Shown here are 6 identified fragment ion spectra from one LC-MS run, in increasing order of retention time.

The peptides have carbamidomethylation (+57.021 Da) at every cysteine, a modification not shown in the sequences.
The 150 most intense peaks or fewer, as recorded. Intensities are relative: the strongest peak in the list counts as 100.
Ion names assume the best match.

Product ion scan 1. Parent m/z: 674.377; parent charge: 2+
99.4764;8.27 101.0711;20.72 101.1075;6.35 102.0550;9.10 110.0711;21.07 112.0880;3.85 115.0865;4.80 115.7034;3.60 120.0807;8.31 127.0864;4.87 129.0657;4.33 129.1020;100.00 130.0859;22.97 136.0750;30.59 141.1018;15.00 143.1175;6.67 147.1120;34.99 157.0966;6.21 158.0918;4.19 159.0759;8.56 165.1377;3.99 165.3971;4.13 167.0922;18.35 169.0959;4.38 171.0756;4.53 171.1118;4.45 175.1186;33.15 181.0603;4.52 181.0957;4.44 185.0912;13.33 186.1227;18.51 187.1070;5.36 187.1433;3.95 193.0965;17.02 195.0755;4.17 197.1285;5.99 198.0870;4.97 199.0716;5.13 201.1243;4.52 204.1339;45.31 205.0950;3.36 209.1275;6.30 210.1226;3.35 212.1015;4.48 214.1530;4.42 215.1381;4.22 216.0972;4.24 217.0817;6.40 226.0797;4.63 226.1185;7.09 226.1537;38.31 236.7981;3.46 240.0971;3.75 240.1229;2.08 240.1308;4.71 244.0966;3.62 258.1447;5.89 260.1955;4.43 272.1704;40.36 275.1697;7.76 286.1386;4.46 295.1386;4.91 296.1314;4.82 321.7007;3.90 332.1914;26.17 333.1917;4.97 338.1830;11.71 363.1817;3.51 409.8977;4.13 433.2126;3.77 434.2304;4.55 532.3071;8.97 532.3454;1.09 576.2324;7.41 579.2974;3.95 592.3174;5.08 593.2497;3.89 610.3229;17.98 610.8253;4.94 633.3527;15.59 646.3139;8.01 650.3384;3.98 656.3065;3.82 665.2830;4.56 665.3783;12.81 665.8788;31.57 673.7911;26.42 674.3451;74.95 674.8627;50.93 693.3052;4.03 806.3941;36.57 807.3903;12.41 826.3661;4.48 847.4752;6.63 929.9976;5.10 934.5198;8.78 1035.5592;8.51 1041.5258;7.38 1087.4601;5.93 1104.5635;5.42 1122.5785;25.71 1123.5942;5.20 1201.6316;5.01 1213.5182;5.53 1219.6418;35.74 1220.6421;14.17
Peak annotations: 101.1075 (a1), 129.1020 (y1-H2O), 130.0859 (y1-NH3), 147.1120 (y1), 186.1227 (y2-H2O), 187.1070 (y2-NH3), 204.1339 (y2), 209.1275 (b2-NH3), 226.1537 (b2), 258.1447 (y3-NH3), 275.1697 (y3), 286.1386 (int(PST)), 332.1914 (y4), 333.1917 (y4 isotope), 532.3071 (y6), 592.3174 (b13-H2O++), 610.3229 (y13++), 610.8253 (y13++ isotope), 633.3527 (y7), 665.3783 (prec-H2O++), 847.4752 (y9), 934.5198 (y10), 1035.5592 (y11), 1104.5635 (y12-H2O), 1122.5785 (y12), 1201.6316 (b13), 1219.6418 (y13), 1220.6421 (y13 isotope)
Assignment: KPSTSTLTSLGAGK
Confidence: near certain, 99%
Modified residues: none; Matched intensity: 40%; Bonds covered: 11 of 13; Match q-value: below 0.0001

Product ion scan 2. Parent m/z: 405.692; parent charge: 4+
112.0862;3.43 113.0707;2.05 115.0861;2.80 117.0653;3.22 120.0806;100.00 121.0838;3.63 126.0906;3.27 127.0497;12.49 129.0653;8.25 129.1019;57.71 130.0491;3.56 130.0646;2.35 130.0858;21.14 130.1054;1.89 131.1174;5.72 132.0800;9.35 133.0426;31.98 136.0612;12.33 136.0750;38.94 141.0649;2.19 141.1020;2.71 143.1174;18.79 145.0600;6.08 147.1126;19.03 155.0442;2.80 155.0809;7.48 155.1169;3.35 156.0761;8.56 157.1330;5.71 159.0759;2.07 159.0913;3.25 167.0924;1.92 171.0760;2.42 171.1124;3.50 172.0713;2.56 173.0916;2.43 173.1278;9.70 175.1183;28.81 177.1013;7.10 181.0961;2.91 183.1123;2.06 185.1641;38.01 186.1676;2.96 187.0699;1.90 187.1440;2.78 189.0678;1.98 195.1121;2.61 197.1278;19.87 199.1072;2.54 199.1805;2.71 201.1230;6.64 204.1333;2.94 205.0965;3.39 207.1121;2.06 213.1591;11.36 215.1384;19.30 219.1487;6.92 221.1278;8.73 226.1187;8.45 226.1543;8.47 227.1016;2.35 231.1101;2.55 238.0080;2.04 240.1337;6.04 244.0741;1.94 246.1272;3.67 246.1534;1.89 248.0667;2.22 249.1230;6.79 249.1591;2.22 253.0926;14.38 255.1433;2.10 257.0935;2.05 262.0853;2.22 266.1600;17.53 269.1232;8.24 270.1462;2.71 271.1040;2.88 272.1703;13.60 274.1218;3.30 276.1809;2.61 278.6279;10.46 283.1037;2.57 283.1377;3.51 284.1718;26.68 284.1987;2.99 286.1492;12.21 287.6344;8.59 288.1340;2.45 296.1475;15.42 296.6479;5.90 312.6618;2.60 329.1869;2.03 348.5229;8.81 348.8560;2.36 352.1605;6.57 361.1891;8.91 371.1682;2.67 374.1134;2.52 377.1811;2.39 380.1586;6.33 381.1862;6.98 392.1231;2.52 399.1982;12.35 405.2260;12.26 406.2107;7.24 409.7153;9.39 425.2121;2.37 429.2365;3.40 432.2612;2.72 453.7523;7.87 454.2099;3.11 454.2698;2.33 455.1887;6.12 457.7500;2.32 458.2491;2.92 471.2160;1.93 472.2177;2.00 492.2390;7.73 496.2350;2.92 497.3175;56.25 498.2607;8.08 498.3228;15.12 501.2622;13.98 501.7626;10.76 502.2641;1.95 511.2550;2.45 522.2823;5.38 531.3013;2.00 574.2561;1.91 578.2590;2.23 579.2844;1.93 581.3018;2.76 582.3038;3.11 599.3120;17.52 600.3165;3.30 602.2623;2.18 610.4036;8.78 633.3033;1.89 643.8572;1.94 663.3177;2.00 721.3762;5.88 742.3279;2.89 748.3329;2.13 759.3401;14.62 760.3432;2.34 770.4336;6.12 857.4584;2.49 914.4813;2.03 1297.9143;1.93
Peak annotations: 120.0806 (imm(F)), 121.0838 (imm(F) isotope), 129.1019 (y1-H2O), 130.0858 (y1-NH3), 133.0426 (imm(C(cam))), 147.1126 (y1), 155.0442 (b2-NH3), 172.0713 (b2), 266.1600 (y2-H2O), 272.1703 (a3), 283.1377 (b3-NH3), 284.1718 (y2), 352.1605 (int(VDH)), 371.1682 (y6-H2O++), 381.1862 (y3-H2O), 399.1982 (y3), 454.2099 (b5-H2O), 455.1887 (b5-NH3), 472.2177 (b5), 492.2390 (y8-H2O++), 498.2607 (y4), 581.3018 (y5-H2O), 599.3120 (y5), 600.3165 (y5 isotope), 602.2623 (b6-NH3), 742.3279 (y6-NH3), 748.3329 (b7), 759.3401 (y6), 760.3432 (y6 isotope)
Assignment: GNKDGFEICTVDHK
Confidence: near certain, 99%
Modified residues: only the fixed ones; Matched intensity: 35%; Bonds covered: 9 of 13; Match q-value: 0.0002

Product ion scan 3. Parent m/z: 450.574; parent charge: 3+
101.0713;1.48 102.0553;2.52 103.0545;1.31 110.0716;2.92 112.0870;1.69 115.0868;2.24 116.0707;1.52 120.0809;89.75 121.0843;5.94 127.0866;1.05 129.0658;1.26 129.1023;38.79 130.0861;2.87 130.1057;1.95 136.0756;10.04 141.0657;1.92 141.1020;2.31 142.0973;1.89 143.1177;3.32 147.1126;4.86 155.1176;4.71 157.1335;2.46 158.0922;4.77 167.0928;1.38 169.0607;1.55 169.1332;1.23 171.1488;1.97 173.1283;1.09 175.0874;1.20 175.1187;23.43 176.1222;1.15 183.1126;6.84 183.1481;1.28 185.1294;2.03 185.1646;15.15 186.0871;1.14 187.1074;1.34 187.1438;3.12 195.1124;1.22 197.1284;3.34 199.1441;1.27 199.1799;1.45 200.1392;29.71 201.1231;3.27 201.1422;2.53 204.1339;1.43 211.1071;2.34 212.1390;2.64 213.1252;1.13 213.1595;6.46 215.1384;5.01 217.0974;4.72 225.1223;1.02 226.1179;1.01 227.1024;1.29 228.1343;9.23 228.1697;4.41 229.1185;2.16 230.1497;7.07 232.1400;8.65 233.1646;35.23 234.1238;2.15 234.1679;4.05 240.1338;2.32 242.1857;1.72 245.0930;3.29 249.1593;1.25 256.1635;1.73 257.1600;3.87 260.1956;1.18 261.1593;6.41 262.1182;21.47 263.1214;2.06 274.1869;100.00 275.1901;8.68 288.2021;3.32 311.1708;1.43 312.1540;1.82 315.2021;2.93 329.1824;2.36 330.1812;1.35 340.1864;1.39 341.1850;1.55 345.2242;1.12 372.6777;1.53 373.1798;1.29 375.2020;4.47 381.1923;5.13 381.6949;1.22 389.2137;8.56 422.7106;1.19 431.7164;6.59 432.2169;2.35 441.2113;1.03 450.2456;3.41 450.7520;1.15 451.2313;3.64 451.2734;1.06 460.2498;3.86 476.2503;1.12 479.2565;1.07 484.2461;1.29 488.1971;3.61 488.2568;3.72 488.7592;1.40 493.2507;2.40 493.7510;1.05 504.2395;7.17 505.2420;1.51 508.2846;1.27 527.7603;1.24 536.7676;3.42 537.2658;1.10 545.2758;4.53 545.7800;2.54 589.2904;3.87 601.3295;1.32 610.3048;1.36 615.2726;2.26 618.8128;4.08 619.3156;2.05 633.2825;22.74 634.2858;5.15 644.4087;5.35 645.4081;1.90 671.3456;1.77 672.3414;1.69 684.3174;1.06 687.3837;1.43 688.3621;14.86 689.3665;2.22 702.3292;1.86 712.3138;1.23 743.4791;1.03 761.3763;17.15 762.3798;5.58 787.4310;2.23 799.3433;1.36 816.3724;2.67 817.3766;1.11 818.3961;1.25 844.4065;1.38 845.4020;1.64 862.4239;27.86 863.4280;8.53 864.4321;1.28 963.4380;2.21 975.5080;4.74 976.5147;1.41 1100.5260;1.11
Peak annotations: 102.0553 (imm(E)), 112.0870 (imm(R-NH3)), 120.0809 (imm(F)), 121.0843 (imm(F) isotope), 158.0922 (y1-NH3), 175.1187 (y1), 176.1222 (y1 isotope), 187.1438 (int(LT-CO)), 195.1124 (y3++), 197.1284 (int(LT-H2O)), 200.1392 (int(NL-CO)), 201.1422 (int(NL-CO) isotope), 212.1390 (int(TK-H2O)), 215.1384 (int(LT)), 228.1343 (int(NL)), 230.1497 (int(TK)), 233.1646 (a2), 234.1238 (int(FN-CO)), 234.1679 (a2 isotope), 257.1600 (y2-NH3), 261.1593 (b2), 262.1182 (int(FN)), 263.1214 (int(FN) isotope), 274.1869 (y2), 275.1901 (y2 isotope), 311.1708 (int(NLT-H2O)), 329.1824 (int(NLT)), 372.6777 (y6-NH3++), 373.1798 (y6-NH3++ isotope), 375.2020 (b3), 381.1923 (y6++), 381.6949 (y6++ isotope), 389.2137 (y3), 422.7106 (y7-H2O++), 431.7164 (y7++), 432.2169 (y7++ isotope), 476.2503 (int(FNLT)), 479.2565 (y8-H2O++), 488.1971 (int(KEDD)), 488.2568 (y8++), 488.7592 (y8++ isotope), 504.2395 (y4), 505.2420 (y4 isotope), 536.7676 (y9-NH3++), 537.2658 (y9-NH3++ isotope), 545.2758 (y9++), 545.7800 (y9++ isotope), 610.3048 (y10-NH3++), 615.2726 (y5-H2O), 618.8128 (y10++), 619.3156 (y10++ isotope), 633.2825 (y5), 634.2858 (y5 isotope), 761.3763 (y6), 762.3798 (y6 isotope), 844.4065 (y7-H2O), 845.4020 (y7-NH3), 862.4239 (y7), 863.4280 (y7 isotope), 864.4321 (y7 2nd isotope), 975.5080 (y8), 976.5147 (y8 isotope)
Assignment: LFNLTKEDDVR
Confidence: near certain, 99%
Modified residues: none; Matched intensity: 68%; Bonds covered: 10 of 10; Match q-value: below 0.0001

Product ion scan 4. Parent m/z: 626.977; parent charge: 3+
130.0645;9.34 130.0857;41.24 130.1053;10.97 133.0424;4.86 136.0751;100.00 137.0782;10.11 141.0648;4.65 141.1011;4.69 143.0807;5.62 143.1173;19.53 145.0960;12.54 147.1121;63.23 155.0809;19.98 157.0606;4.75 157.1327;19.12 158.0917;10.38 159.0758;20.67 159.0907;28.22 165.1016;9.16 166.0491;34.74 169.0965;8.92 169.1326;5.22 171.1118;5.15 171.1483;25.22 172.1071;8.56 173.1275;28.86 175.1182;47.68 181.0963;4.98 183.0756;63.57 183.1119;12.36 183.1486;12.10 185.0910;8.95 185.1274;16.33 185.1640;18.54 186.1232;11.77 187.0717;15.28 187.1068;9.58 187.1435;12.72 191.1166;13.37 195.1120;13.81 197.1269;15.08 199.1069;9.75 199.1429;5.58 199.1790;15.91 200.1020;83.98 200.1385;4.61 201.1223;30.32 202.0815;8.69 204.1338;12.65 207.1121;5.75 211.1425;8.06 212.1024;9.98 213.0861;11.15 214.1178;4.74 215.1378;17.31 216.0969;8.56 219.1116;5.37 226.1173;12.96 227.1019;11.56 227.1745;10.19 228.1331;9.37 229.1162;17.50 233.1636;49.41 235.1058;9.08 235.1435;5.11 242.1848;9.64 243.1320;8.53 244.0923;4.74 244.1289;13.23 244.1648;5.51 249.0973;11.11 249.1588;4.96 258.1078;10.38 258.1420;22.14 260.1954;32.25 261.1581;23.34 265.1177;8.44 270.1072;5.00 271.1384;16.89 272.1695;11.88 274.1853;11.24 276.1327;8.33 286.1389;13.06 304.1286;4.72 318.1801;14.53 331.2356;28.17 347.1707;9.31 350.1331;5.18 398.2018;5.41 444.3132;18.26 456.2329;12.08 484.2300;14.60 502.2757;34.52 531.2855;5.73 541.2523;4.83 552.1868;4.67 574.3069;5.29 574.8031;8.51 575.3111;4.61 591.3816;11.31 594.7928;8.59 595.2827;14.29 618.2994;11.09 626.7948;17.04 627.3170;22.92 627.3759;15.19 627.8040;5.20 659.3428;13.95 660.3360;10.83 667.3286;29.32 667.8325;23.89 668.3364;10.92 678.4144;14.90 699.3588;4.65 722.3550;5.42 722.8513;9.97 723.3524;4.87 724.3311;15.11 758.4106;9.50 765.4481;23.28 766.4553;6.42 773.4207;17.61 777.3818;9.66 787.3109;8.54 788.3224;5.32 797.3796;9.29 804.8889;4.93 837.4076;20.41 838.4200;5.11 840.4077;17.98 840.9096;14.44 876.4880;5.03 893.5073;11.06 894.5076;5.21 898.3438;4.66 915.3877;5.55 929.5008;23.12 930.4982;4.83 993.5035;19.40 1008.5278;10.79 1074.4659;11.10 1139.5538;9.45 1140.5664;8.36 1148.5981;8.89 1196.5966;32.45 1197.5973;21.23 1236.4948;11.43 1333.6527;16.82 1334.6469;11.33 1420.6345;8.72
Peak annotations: 130.0857 (y1-NH3), 147.1121 (y1), 172.1071 (a2), 183.0756 (b2-NH3), 200.1020 (b2), 242.1848 (y2-H2O), 260.1954 (y2), 271.1384 (b3), 331.2356 (y3), 347.1707 (int(QAF)), 444.3132 (y4), 484.2300 (int(AFQH)), 591.3816 (y5), 667.3286 (y12++), 667.8325 (y12++ isotope), 668.3364 (y12++ 2nd isotope), 678.4144 (y6), 722.3550 (y13-H2O++), 722.8513 (y13-NH3++), 723.3524 (y13-NH3++ isotope), 765.4481 (y7), 766.4553 (y7 isotope), 804.8889 (y14++), 840.4077 (y15++), 840.9096 (y15++ isotope), 876.4880 (y8-NH3), 893.5073 (y8), 894.5076 (y8 isotope), 1008.5278 (y9), 1139.5538 (y10), 1140.5664 (y10 isotope), 1196.5966 (y11), 1197.5973 (y11 isotope), 1333.6527 (y12), 1334.6469 (y12 isotope)
Assignment: AQAFQHGMDQSSFLALK
Confidence: near certain, 99%
Modified residues: none; Matched intensity: 32%; Bonds covered: 14 of 16; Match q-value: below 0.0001

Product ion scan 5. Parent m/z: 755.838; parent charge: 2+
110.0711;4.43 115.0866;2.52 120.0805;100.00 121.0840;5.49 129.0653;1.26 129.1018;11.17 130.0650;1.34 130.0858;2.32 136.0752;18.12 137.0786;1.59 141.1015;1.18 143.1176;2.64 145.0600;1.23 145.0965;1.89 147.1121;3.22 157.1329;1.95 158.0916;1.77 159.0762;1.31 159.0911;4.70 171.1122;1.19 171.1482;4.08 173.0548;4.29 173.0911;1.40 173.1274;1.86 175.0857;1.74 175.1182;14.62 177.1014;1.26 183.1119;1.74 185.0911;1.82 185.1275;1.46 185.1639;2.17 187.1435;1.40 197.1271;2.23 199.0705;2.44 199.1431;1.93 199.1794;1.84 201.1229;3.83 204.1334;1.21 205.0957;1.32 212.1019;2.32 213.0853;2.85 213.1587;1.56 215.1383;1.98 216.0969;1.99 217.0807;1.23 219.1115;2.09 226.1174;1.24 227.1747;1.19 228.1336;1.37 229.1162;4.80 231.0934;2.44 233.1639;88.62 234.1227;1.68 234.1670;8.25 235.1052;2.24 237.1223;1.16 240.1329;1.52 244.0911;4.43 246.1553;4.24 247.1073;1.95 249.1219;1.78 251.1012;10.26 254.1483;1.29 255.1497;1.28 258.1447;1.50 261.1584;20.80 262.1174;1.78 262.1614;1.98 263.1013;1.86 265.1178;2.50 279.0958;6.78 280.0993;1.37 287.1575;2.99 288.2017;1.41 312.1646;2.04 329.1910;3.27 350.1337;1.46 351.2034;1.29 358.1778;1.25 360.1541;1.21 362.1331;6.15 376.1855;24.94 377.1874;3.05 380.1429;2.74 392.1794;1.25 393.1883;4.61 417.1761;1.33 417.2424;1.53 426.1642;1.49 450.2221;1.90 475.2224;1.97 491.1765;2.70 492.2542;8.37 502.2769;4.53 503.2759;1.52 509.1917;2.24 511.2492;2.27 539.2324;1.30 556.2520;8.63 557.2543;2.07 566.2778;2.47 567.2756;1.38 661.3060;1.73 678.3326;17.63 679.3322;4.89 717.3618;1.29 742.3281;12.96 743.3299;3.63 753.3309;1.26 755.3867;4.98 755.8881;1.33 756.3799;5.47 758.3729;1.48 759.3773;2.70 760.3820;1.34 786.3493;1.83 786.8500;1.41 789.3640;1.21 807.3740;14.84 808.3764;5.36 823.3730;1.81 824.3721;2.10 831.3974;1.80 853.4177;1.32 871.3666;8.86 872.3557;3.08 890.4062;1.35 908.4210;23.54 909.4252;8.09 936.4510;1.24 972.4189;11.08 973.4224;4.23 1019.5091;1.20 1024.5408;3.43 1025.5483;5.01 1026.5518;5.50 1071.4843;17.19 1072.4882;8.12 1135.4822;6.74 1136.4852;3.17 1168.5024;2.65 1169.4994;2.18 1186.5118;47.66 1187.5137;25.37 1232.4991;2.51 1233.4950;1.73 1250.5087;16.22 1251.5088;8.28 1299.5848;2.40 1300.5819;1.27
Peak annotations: 120.0805 (imm(F)), 121.0840 (imm(F) isotope), 136.0752 (imm(Y)), 137.0786 (imm(Y) isotope), 158.0916 (y1-NH3), 159.0911 (imm(W)), 175.1182 (y1), 201.1229 (int(ID-CO)), 229.1162 (int(ID)), 233.1639 (a2), 234.1670 (a2 isotope), 237.1223 (int(YT-CO)), 246.1553 (y2), 247.1073 (int(YT-H2O)), 251.1012 (int(DY-CO)), 261.1584 (b2), 262.1614 (b2 isotope), 265.1178 (int(YT)), 279.0958 (int(DY)), 280.0993 (int(DY) isotope), 329.1910 (y3-CH4SO), 358.1778 (b3-H2O), 362.1331 (int(DYT-H2O)), 376.1855 (b3), 377.1874 (b3 isotope), 380.1429 (int(DYT)), 392.1794 (int(IDY)), 393.1883 (y3), 417.1761 (int(TEW)), 492.2542 (y4-CH4SO), 556.2520 (y4), 557.2543 (y4 isotope), 678.3326 (y5-CH4SO), 679.3322 (y5-CH4SO isotope), 742.3281 (y5), 743.3299 (y5 isotope), 807.3740 (y6-CH4SO), 808.3764 (y6-CH4SO isotope), 871.3666 (y6), 908.4210 (y7-CH4SO), 909.4252 (y7-CH4SO isotope), 972.4189 (y7), 973.4224 (y7 isotope), 1071.4843 (y8-CH4SO), 1072.4882 (y8-CH4SO isotope), 1135.4822 (y8), 1136.4852 (y8 isotope), 1186.5118 (y9-CH4SO), 1187.5137 (y9-CH4SO isotope), 1232.4991 (y9-H2O), 1233.4950 (y9-H2O isotope), 1250.5087 (y9), 1251.5088 (y9 isotope)
Assignment: FIDYTEWYM(ox)AR
Confidence: near certain, 99%
Modified residues: oxidation on M9; Matched intensity: 75%; Bonds covered: 9 of 10; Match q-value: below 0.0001

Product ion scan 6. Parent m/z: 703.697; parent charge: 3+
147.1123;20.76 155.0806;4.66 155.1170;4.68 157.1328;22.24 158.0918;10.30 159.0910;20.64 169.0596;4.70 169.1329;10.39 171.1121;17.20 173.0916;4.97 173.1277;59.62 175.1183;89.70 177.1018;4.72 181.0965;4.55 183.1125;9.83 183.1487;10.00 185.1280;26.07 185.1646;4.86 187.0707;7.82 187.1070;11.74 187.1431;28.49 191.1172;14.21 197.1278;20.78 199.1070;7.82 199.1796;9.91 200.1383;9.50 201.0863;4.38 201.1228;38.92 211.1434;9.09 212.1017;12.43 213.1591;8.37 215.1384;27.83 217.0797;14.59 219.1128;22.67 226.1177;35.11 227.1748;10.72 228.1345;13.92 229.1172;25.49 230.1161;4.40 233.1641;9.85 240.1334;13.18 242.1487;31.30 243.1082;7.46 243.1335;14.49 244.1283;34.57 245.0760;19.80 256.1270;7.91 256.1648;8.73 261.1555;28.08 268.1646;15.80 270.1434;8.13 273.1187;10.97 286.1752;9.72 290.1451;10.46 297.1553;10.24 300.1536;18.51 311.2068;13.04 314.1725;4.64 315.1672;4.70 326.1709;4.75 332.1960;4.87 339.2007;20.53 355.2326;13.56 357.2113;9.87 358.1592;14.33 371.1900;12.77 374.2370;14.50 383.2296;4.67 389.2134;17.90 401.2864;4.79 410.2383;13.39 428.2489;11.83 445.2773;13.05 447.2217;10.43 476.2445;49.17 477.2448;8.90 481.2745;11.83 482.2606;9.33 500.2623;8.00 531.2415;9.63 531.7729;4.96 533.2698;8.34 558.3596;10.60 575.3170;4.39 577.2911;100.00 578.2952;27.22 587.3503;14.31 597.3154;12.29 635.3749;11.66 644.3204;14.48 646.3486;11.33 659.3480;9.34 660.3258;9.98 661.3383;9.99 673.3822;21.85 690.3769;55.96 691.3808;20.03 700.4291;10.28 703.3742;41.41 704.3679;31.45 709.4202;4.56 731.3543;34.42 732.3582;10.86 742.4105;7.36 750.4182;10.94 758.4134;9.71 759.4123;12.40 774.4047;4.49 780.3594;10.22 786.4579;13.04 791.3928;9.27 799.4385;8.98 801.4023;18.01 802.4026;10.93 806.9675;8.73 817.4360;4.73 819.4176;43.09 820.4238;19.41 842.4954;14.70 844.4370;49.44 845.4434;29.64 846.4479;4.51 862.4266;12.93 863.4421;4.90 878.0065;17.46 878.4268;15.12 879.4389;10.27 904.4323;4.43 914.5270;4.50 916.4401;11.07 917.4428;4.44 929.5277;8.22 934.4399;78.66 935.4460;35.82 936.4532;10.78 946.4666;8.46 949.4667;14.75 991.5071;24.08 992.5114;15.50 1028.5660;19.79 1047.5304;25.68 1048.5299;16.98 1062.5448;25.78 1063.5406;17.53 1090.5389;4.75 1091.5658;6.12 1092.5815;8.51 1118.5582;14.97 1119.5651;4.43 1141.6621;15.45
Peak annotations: 157.1328 (int(AI-CO)), 158.0918 (y1-NH3), 173.1277 (a2), 175.1183 (y1), 183.1125 (b2-H2O), 185.1280 (int(AI)), 187.0707 (int(DA)), 187.1070 (int(SV)), 187.1431 (int(LT-CO)), 191.1172 (int(FA-CO)), 197.1278 (int(LT-H2O)), 201.1228 (b2), 215.1384 (int(LT)), 217.0797 (int(SE)), 219.1128 (int(FA)), 229.1172 (int(LD)), 230.1161 (y4-NH3++), 243.1335 (int(EL)), 244.1283 (int(KD)), 245.0760 (int(DE)), 270.1434 (b3-H2O), 273.1187 (y2-NH3), 290.1451 (y2), 300.1536 (int(DAI)), 315.1672 (int(KDA)), 332.1960 (int(AIF)), 358.1592 (int(LDE)), 389.2134 (y3), 428.2489 (int(KDAI)), 445.2773 (int(IFAL)), 447.2217 (int(DAIF)), 476.2445 (y4), 477.2448 (y4 isotope), 531.7729 (b10++), 577.2911 (y5), 578.2952 (y5 isotope), 690.3769 (y6), 691.3808 (y6 isotope), 731.3543 (b7), 732.3582 (b7 isotope), 801.4023 (y7-H2O), 802.4026 (y7-H2O isotope), 819.4176 (y7), 820.4238 (y7 isotope), 844.4370 (b8), 845.4434 (b8 isotope), 846.4479 (b8 2nd isotope), 916.4401 (y8-H2O), 917.4428 (y8-H2O isotope), 934.4399 (y8), 935.4460 (y8 isotope), 936.4532 (y8 2nd isotope), 946.4666 (y17-NH3++), 991.5071 (b9), 992.5114 (b9 isotope), 1047.5304 (y9), 1048.5299 (y9 isotope), 1062.5448 (b10), 1063.5406 (b10 isotope), 1118.5582 (y10), 1119.5651 (y10 isotope)
Assignment: SLSEKDAIFALDELTSVDR
Confidence: near certain, 99%
Modified residues: none; Matched intensity: 58%; Bonds covered: 13 of 18; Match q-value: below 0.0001

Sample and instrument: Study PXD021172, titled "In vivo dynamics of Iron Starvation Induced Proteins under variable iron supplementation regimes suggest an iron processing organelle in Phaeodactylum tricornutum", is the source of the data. Sample species: Phaeodactylum tricornutum. Recorded for this sample: material: cells. Peptides were generated by digestion with trypsin. The instrument used was Q Exactive Plus.